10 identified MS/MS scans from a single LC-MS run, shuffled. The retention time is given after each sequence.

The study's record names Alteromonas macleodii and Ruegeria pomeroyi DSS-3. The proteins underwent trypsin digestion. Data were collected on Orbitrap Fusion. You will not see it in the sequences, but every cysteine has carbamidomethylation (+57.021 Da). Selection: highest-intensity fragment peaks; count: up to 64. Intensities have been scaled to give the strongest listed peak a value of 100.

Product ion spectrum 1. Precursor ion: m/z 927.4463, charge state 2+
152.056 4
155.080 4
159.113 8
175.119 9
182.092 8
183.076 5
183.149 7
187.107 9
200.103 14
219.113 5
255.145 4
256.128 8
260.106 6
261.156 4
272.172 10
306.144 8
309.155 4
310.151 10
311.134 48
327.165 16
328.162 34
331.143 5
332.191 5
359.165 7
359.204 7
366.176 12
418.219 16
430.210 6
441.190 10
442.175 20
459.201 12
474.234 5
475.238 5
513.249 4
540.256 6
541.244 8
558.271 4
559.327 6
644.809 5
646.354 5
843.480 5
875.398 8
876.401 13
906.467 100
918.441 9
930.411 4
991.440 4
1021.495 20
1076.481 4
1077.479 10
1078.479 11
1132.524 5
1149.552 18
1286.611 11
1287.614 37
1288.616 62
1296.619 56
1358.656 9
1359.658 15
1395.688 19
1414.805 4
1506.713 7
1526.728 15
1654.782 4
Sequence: QAQMVFQDPYSSLSPR, probability 99%
Peak assignments:
152.056 4 ?
155.080 4 ?
159.113 8 ?
175.119 9 y1
182.092 8 b2-H2O
183.076 5 b2-NH3
183.149 7 ?
187.107 9 ?
200.103 14 b2
219.113 5 ?
255.145 4 y2-NH3
256.128 8 ?
260.106 6 internal-QM
261.156 4 ?
272.172 10 y2
306.144 8 ?
309.155 4 ?
310.151 10 b3-H2O
311.134 48 b3-NH3
327.165 16 ?
328.162 34 b3
331.143 5 internal-AQM
332.191 5 ?
359.165 7 ?
359.204 7 y3
366.176 12 ?
418.219 16 ?
430.210 6 internal-AQMV
441.190 10 b4-H2O
442.175 20 b4-NH3
459.201 12 b4
474.234 5 ?
475.238 5 ?
513.249 4 ?
540.256 6 b5-H2O
541.244 8 b5-NH3
558.271 4 b5
559.327 6 ?
644.809 5 ?
646.354 5 y6
843.480 5 ?
875.398 8 ?
876.401 13 ?
906.467 100 y8
918.441 9 precursor-H2O²⁺
930.411 4 b8-H2O
991.440 4 ?
1021.495 20 y9
1076.481 4 ?
1077.479 10 ?
1078.479 11 ?
1132.524 5 y10-NH3
1149.552 18 y10
1286.611 11 ?
1287.614 37 ?
1288.616 62 ?
1296.619 56 y11
1358.656 9 ?
1359.658 15 ?
1395.688 19 y12
1414.805 4 ?
1506.713 7 ?
1526.728 15 y13
1654.782 4 y14
Retention time: 95.5 min

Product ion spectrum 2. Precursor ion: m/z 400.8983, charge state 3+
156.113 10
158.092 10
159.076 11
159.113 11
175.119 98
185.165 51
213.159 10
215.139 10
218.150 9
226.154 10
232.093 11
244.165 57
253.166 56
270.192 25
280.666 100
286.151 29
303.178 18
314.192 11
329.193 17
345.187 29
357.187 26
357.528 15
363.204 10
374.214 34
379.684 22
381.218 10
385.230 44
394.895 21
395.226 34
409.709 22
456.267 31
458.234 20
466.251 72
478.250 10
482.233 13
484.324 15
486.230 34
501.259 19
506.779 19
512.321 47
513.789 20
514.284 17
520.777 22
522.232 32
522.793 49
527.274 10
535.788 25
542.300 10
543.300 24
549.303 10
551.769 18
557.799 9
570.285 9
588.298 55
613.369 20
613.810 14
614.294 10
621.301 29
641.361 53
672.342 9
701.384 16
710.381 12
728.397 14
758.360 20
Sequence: LRIEESAARR, probability 99%
Peak assignments:
156.113 10 ?
158.092 10 y1-NH3
159.076 11 internal-SA
159.113 11 ?
175.119 98 y1
185.165 51 ?
213.159 10 ?
215.139 10 ?
218.150 9 ?
226.154 10 ?
232.093 11 ?
244.165 57 ?
253.166 56 b2-NH3
270.192 25 b2
280.666 100 y5²⁺
286.151 29 ?
303.178 18 ?
314.192 11 y2-NH3
329.193 17 ?
345.187 29 y6²⁺
357.187 26 ?
357.528 15 ?
363.204 10 y9³⁺
374.214 34 ?
379.684 22 ?
381.218 10 ?
385.230 44 y3-NH3
394.895 21 precursor-H2O³⁺
395.226 34 precursor-NH3³⁺
409.709 22 y7²⁺
456.267 31 y4-NH3
458.234 20 ?
466.251 72 y8²⁺
478.250 10 ?
482.233 13 ?
484.324 15 a4
486.230 34 ?
501.259 19 ?
506.779 19 ?
512.321 47 b4
513.789 20 b9²⁺
514.284 17 ?
520.777 22 ?
522.232 32 ?
522.793 49 ?
527.274 10 ?
535.788 25 y9-NH3²⁺
542.300 10 ?
543.300 24 y5-NH3
549.303 10 ?
551.769 18 ?
557.799 9 ?
570.285 9 ?
588.298 55 ?
613.369 20 a5
613.810 14 ?
614.294 10 ?
621.301 29 ?
641.361 53 b5
672.342 9 y6-NH3
701.384 16 ?
710.381 12 b6-H2O
728.397 14 b6
758.360 20 ?
Retention time: 36.5 min

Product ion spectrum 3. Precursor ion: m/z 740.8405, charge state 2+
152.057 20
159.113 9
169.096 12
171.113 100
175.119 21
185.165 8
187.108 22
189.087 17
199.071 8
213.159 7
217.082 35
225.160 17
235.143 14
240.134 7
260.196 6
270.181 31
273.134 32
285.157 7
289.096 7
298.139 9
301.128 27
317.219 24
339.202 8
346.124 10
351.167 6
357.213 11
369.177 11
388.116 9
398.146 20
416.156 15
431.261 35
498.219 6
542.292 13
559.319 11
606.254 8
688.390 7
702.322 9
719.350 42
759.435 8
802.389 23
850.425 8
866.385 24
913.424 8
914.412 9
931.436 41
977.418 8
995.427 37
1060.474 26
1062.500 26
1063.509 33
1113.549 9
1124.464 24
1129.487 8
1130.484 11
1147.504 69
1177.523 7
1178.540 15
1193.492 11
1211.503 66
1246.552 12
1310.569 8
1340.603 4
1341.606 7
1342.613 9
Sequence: GLVSEEM(ox)CQNGIK, probability 99%
Peak assignments:
152.057 20 ?
159.113 9 internal-VS-CO
169.096 12 internal-VS-H2O
171.113 100 b2
175.119 21 ?
185.165 8 internal-LV-CO
187.108 22 internal-VS
189.087 17 internal-SE-CO
199.071 8 internal-SE-H2O
213.159 7 internal-LV
217.082 35 internal-SE
225.160 17 ?
235.143 14 ?
240.134 7 ?
260.196 6 y2
270.181 31 b3
273.134 32 ?
285.157 7 internal-NGI
289.096 7 internal-CQ
298.139 9 ?
301.128 27 ?
317.219 24 y3
339.202 8 b4-H2O
346.124 10 internal-SEE
351.167 6 ?
357.213 11 b4
369.177 11 ?
388.116 9 ?
398.146 20 ?
416.156 15 ?
431.261 35 y4
498.219 6 y8²⁺
542.292 13 y5-NH3
559.319 11 y5
606.254 8 y10²⁺
688.390 7 ?
702.322 9 y6-NH3
719.350 42 y6
759.435 8 ?
802.389 23 y7-CH4SO
850.425 8 ?
866.385 24 y7
913.424 8 ?
914.412 9 ?
931.436 41 y8-CH4SO
977.418 8 y8-H2O
995.427 37 y8
1060.474 26 y9-CH4SO
1062.500 26 ?
1063.509 33 ?
1113.549 9 ?
1124.464 24 y9
1129.487 8 ?
1130.484 11 ?
1147.504 69 y10-CH4SO
1177.523 7 ?
1178.540 15 ?
1193.492 11 y10-H2O
1211.503 66 y10
1246.552 12 ?
1310.569 8 y11
1340.603 4 ?
1341.606 7 ?
1342.613 9 ?
Probable second peptide in the scan: HYDPDEMVMGKR, 2+, precursor 739.33. Ions: y1 175.119, b2 301.128, b3 416.156, y7 850.425, y9 1062.500, y11 1340.603
Retention time: 54.7 min

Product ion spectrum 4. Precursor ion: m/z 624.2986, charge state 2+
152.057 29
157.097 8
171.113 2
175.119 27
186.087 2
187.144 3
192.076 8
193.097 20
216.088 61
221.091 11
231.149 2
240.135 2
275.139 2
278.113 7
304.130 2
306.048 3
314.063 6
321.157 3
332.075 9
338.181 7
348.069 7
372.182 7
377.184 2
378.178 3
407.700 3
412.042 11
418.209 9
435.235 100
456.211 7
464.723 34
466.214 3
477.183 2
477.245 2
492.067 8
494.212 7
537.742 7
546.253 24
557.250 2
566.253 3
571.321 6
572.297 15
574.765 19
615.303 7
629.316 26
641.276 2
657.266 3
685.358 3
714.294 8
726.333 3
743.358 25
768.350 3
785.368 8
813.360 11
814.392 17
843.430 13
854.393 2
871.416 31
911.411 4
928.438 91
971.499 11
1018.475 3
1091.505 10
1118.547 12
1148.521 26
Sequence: VGYGGANGHPYR, probability 99%
Peak assignments:
152.057 29 ?
157.097 8 b2
171.113 2 ?
175.119 27 y1
186.087 2 internal-AN
187.144 3 ?
192.076 8 ?
193.097 20 internal-GY-CO
216.088 61 ?
221.091 11 internal-GY
231.149 2 ?
240.135 2 ?
275.139 2 ?
278.113 7 internal-GYG
304.130 2 ?
306.048 3 ?
314.063 6 ?
321.157 3 y2-NH3
332.075 9 ?
338.181 7 y2
348.069 7 ?
372.182 7 y6²⁺
377.184 2 b4
378.178 3 ?
407.700 3 y7²⁺
412.042 11 ?
418.209 9 y3-NH3
435.235 100 y3
456.211 7 y9-NH3²⁺
464.723 34 y9²⁺
466.214 3 ?
477.183 2 ?
477.245 2 ?
492.067 8 ?
494.212 7 ?
537.742 7 y10-NH3²⁺
546.253 24 y10²⁺
557.250 2 ?
566.253 3 y11-NH3²⁺
571.321 6 ?
572.297 15 y4
574.765 19 y11²⁺
615.303 7 ?
629.316 26 y5
641.276 2 ?
657.266 3 ?
685.358 3 ?
714.294 8 ?
726.333 3 y6-NH3
743.358 25 y6
768.350 3 ?
785.368 8 a9
813.360 11 b9
814.392 17 y7
843.430 13 ?
854.393 2 y8-NH3
871.416 31 y8
911.411 4 y9-NH3
928.438 91 y9
971.499 11 ?
1018.475 3 ?
1091.505 10 y10
1118.547 12 ?
1148.521 26 y11
Retention time: 37.8 min

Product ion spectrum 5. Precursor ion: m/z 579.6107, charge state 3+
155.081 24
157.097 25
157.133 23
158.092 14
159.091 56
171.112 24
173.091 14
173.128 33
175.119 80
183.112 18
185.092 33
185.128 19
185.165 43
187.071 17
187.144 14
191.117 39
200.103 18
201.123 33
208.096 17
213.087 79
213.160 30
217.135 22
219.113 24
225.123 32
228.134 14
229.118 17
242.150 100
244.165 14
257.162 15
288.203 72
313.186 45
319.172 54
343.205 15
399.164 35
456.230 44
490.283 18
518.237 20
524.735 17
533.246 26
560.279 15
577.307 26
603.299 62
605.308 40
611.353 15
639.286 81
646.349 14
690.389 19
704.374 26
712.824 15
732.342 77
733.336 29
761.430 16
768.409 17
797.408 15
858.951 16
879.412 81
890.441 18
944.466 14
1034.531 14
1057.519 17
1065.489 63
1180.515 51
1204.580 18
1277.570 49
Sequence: LQAFPDWFEFHGSR, probability 99%
Peak assignments:
155.081 24 ?
157.097 25 ?
157.133 23 ?
158.092 14 y1-NH3
159.091 56 immonium W
171.112 24 ?
173.091 14 ?
173.128 33 ?
175.119 80 y1
183.112 18 ?
185.092 33 internal-PD-CO
185.128 19 ?
185.165 43 ?
187.071 17 ?
187.144 14 ?
191.117 39 internal-AF-CO
200.103 18 internal-QA
201.123 33 ?
208.096 17 ?
213.087 79 internal-PD
213.160 30 ?
217.135 22 ?
219.113 24 internal-AF
225.123 32 b2-NH3
228.134 14 ?
229.118 17 ?
242.150 100 b2
244.165 14 ?
257.162 15 ?
288.203 72 ?
313.186 45 b3
319.172 54 y3
343.205 15 ?
399.164 35 internal-PDW
456.230 44 y4
490.283 18 ?
518.237 20 ?
524.735 17 y8-NH3²⁺
533.246 26 y8²⁺
560.279 15 ?
577.307 26 ?
603.299 62 y5
605.308 40 ?
611.353 15 ?
639.286 81 y10²⁺
646.349 14 ?
690.389 19 ?
704.374 26 ?
712.824 15 y11²⁺
732.342 77 y6
733.336 29 ?
761.430 16 ?
768.409 17 ?
797.408 15 ?
858.951 16 ?
879.412 81 y7
890.441 18 ?
944.466 14 ?
1034.531 14 ?
1057.519 17 ?
1065.489 63 y8
1180.515 51 y9
1204.580 18 ?
1277.570 49 y10
Retention time: 114.2 min

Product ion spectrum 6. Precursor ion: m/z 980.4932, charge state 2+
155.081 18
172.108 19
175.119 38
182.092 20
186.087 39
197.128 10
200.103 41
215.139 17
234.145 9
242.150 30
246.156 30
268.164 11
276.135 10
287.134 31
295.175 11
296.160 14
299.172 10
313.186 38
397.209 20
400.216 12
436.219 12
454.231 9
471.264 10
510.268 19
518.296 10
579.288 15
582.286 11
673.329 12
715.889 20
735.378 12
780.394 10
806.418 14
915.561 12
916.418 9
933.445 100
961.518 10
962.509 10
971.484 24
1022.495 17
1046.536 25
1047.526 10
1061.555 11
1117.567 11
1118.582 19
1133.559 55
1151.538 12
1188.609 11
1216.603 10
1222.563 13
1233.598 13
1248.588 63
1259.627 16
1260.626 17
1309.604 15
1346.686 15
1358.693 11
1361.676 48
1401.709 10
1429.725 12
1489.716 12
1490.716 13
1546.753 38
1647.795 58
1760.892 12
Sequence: QAITGQLDSLPYYSTFR, probability 99%
Peak assignments:
155.081 18 ?
172.108 19 a2
175.119 38 y1
182.092 20 b2-H2O
186.087 39 ?
197.128 10 internal-IT-H2O
200.103 41 b2
215.139 17 internal-IT
234.145 9 ?
242.150 30 internal-QL
246.156 30 ?
268.164 11 ?
276.135 10 ?
287.134 31 internal-TGQ
295.175 11 b3-H2O
296.160 14 b3-NH3
299.172 10 ?
313.186 38 b3
397.209 20 b4-NH3
400.216 12 ?
436.219 12 ?
454.231 9 b5-NH3
471.264 10 ?
510.268 19 y4
518.296 10 ?
579.288 15 ?
582.286 11 b6-NH3
673.329 12 y5
715.889 20 ?
735.378 12 ?
780.394 10 ?
806.418 14 ?
915.561 12 ?
916.418 9 y7-NH3
933.445 100 y7
961.518 10 ?
962.509 10 ?
971.484 24 precursor-H2O²⁺
1022.495 17 ?
1046.536 25 y8
1047.526 10 ?
1061.555 11 ?
1117.567 11 ?
1118.582 19 ?
1133.559 55 y9
1151.538 12 ?
1188.609 11 ?
1216.603 10 ?
1222.563 13 ?
1233.598 13 ?
1248.588 63 y10
1259.627 16 ?
1260.626 17 ?
1309.604 15 ?
1346.686 15 ?
1358.693 11 ?
1361.676 48 y11
1401.709 10 ?
1429.725 12 ?
1489.716 12 y12
1490.716 13 y12 isotope
1546.753 38 y13
1647.795 58 y14
1760.892 12 y15
Probable second peptide in the scan: GQITGGVLDGPLAFDNAVSK, 2+, precursor 980.01. Ions: b2 186.087, y2 234.145, b3 299.172, b4 400.216, y5 518.296, y10 1061.555, y11 1118.582, y13 1346.686
Retention time: 108.9 min

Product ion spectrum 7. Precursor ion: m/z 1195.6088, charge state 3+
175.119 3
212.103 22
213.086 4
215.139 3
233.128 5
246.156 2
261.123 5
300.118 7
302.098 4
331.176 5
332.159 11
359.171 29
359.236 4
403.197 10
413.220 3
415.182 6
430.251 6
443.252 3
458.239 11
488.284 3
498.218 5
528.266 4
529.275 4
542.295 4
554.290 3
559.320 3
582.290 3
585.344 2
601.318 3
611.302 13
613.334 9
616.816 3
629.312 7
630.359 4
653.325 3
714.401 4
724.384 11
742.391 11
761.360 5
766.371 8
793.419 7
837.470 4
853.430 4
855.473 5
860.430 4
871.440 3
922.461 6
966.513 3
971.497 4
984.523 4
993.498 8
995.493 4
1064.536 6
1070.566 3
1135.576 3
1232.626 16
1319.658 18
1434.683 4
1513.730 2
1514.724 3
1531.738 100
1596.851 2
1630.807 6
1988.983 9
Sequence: ITIDEGIIEPLPYAAPNFVPDSPAAAEYAAEIAR, probability 99%
Peak assignments:
175.119 3 y1
212.103 22 internal-PN
213.086 4 internal-PD
215.139 3 b2
233.128 5 internal-PY-CO
246.156 2 y2
261.123 5 internal-PY
300.118 7 internal-PDS
302.098 4 internal-DEG
331.176 5 ?
332.159 11 internal-PYA
359.171 29 internal-PNF
359.236 4 y3
403.197 10 internal-PYAA
413.220 3 ?
415.182 6 internal-IDEG
430.251 6 ?
443.252 3 b4
458.239 11 internal-PNFV
488.284 3 y4
498.218 5 ?
528.266 4 ?
529.275 4 ?
542.295 4 y5-NH3
554.290 3 ?
559.320 3 y5
582.290 3 ?
585.344 2 ?
601.318 3 a6
611.302 13 b6-H2O
613.334 9 y6-NH3
616.816 3 y12²⁺
629.312 7 b6
630.359 4 y6
653.325 3 ?
714.401 4 a7
724.384 11 b7-H2O
742.391 11 b7
761.360 5 ?
766.371 8 y15²⁺
793.419 7 y7
837.470 4 b8-H2O
853.430 4 ?
855.473 5 b8
860.430 4 ?
871.440 3 ?
922.461 6 y8
966.513 3 b9-H2O
971.497 4 ?
984.523 4 b9
993.498 8 y9
995.493 4 ?
1064.536 6 y10
1070.566 3 ?
1135.576 3 y11
1232.626 16 y12
1319.658 18 y13
1434.683 4 y14
1513.730 2 y15-H2O
1514.724 3 y15-H2O isotope
1531.738 100 y15
1596.851 2 b15
1630.807 6 y16
1988.983 9 y19
Retention time: 133.5 min

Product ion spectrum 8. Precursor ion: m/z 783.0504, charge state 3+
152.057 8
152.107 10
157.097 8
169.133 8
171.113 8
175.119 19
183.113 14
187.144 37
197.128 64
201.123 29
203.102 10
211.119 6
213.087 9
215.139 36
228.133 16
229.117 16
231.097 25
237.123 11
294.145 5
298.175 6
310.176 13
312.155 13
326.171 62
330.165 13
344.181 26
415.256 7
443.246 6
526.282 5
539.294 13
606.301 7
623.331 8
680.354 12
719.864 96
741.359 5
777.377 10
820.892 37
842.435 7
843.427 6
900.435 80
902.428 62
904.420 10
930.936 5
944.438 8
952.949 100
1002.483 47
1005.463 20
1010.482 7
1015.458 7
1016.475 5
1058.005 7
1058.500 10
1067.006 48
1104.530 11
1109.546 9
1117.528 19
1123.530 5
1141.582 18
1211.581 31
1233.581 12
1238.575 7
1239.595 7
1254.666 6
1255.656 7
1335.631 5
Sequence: LTEVTYSDARPVDGYGPGFFR, probability 99%
Peak assignments:
152.057 8 ?
152.107 10 ?
157.097 8 ?
169.133 8 ?
171.113 8 ?
175.119 19 y1
183.113 14 internal-VT-H2O
187.144 37 a2
197.128 64 b2-H2O
201.123 29 internal-VT
203.102 10 internal-TE-CO
211.119 6 ?
213.087 9 internal-TE-H2O
215.139 36 b2
228.133 16 ?
229.117 16 internal-EV
231.097 25 internal-TE
237.123 11 ?
294.145 5 ?
298.175 6 ?
310.176 13 ?
312.155 13 internal-PVD
326.171 62 b3-H2O
330.165 13 internal-TEV
344.181 26 b3
415.256 7 a4
443.246 6 b4
526.282 5 y4
539.294 13 ?
606.301 7 y11²⁺
623.331 8 y5
680.354 12 y6
719.864 96 y13²⁺
741.359 5 ?
777.377 10 y14²⁺
820.892 37 y15²⁺
842.435 7 ?
843.427 6 ?
900.435 80 y8
902.428 62 y16²⁺
904.420 10 ?
930.936 5 b18-H2O²⁺
944.438 8 y17-NH3²⁺
952.949 100 y17²⁺
1002.483 47 y18²⁺
1005.463 20 ?
1010.482 7 ?
1015.458 7 y9
1016.475 5 ?
1058.005 7 y19-H2O²⁺
1058.500 10 y19-NH3²⁺
1067.006 48 y19²⁺
1104.530 11 ?
1109.546 9 ?
1117.528 19 y20²⁺
1123.530 5 ?
1141.582 18 ?
1211.581 31 y11
1233.581 12 ?
1238.575 7 ?
1239.595 7 ?
1254.666 6 ?
1255.656 7 ?
1335.631 5 ?
Retention time: 95.4 min

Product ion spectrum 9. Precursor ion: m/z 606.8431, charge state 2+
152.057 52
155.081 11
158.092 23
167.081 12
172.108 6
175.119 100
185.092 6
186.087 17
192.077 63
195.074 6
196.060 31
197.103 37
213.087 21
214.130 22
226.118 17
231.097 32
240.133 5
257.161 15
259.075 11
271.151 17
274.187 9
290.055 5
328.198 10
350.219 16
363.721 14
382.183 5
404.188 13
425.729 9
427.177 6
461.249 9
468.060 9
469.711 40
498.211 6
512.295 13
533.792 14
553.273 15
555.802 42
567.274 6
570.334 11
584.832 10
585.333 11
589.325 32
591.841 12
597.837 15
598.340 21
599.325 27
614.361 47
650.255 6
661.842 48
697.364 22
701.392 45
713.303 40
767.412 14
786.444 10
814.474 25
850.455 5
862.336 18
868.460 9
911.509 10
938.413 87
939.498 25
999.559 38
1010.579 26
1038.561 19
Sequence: GRGQLSPATAVR, probability 99%
Peak assignments:
152.057 52 ?
155.081 11 ?
158.092 23 y1-NH3
167.081 12 internal-SP-H2O
172.108 6 ?
175.119 100 y1
185.092 6 internal-SP
186.087 17 internal-GQ
192.077 63 ?
195.074 6 ?
196.060 31 ?
197.103 37 b2-NH3
213.087 21 ?
214.130 22 b2
226.118 17 ?
231.097 32 ?
240.133 5 ?
257.161 15 y2-NH3
259.075 11 ?
271.151 17 b3
274.187 9 y2
290.055 5 ?
328.198 10 y3-NH3
350.219 16 ?
363.721 14 ?
382.183 5 b4-NH3
404.188 13 ?
425.729 9 b9-H2O²⁺
427.177 6 ?
461.249 9 b10-H2O²⁺
468.060 9 ?
469.711 40 ?
498.211 6 ?
512.295 13 b5
533.792 14 ?
553.273 15 ?
555.802 42 ?
567.274 6 ?
570.334 11 ?
584.832 10 ?
585.333 11 ?
589.325 32 ?
591.841 12 ?
597.837 15 precursor-H2O²⁺
598.340 21 precursor-H2O²⁺ isotope
599.325 27 b6
614.361 47 y6
650.255 6 ?
661.842 48 ?
697.364 22 ?
701.392 45 y7
713.303 40 ?
767.412 14 b8
786.444 10 ?
814.474 25 y8
850.455 5 b9-H2O
862.336 18 ?
868.460 9 b9
911.509 10 a10
938.413 87 ?
939.498 25 b10
999.559 38 y10
1010.579 26 ?
1038.561 19 b11
Retention time: 39.8 min

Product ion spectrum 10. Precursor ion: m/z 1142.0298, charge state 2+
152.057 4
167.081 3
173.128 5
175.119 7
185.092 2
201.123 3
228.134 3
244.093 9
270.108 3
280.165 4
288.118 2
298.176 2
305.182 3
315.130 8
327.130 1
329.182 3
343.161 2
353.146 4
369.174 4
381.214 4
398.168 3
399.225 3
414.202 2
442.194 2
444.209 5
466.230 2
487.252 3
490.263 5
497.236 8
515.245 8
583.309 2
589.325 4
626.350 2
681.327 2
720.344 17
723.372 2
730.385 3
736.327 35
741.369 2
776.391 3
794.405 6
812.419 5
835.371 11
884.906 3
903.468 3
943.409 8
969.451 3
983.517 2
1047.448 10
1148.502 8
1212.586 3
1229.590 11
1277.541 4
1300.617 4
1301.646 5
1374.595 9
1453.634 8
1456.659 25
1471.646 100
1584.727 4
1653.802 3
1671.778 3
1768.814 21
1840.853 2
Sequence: TVQDAPSLPPETPDDMASNAAR, probability 99%
Peak assignments:
152.057 4 ?
167.081 3 internal-PS-H2O
173.128 5 a2
175.119 7 y1
185.092 2 internal-PS
201.123 3 b2
228.134 3 internal-VQ
244.093 9 internal-QD
270.108 3 ?
280.165 4 internal-PSL-H2O
288.118 2 ?
298.176 2 internal-PSL
305.182 3 ?
315.130 8 internal-QDA
327.130 1 ?
329.182 3 b3
343.161 2 internal-VQD
353.146 4 ?
369.174 4 ?
381.214 4 ?
398.168 3 ?
399.225 3 ?
414.202 2 ?
442.194 2 ?
444.209 5 b4
466.230 2 ?
487.252 3 a5
490.263 5 ?
497.236 8 b5-H2O
515.245 8 b5
583.309 2 ?
589.325 4 ?
626.350 2 ?
681.327 2 ?
720.344 17 y7
723.372 2 ?
730.385 3 ?
736.327 35 y14²⁺
741.369 2 ?
776.391 3 ?
794.405 6 b8-H2O
812.419 5 b8
835.371 11 y8
884.906 3 y17²⁺
903.468 3 ?
943.409 8 ?
969.451 3 ?
983.517 2 ?
1047.448 10 y10
1148.502 8 y11
1212.586 3 ?
1229.590 11 ?
1277.541 4 y12
1300.617 4 ?
1301.646 5 ?
1374.595 9 y13
1453.634 8 y14-H2O
1456.659 25 ?
1471.646 100 y14
1584.727 4 y15
1653.802 3 ?
1671.778 3 ?
1768.814 21 y17
1840.853 2 ?
Retention time: 76.5 min